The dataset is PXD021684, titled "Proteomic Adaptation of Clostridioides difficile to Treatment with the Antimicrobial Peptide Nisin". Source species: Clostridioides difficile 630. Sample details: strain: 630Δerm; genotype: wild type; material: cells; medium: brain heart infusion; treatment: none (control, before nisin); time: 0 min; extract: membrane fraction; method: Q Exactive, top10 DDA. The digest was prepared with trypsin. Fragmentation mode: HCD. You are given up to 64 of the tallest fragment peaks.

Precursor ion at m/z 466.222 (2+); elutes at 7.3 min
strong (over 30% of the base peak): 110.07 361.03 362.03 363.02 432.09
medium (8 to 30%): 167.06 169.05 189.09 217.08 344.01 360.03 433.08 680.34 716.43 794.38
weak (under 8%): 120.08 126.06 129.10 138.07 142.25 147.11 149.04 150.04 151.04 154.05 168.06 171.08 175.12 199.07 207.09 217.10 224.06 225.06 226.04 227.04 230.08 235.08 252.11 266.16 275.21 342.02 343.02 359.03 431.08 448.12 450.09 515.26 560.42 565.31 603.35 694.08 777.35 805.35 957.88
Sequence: HNDTAFAR (confidence 0.95)
Chemical formula: C39H58N14O13 | Share of listed intensity explained: 20% | Species: Clostridioides difficile | Order taken from the database: T4-A7
Peak labels: imm(H) (110.07), imm(F) (120.08), y1+ (175.12), b2-NH3+ (235.08), b2+ (252.11), y5+ (565.31), y6+ (680.34), y7-NH3+ (777.35), y7+ (794.38)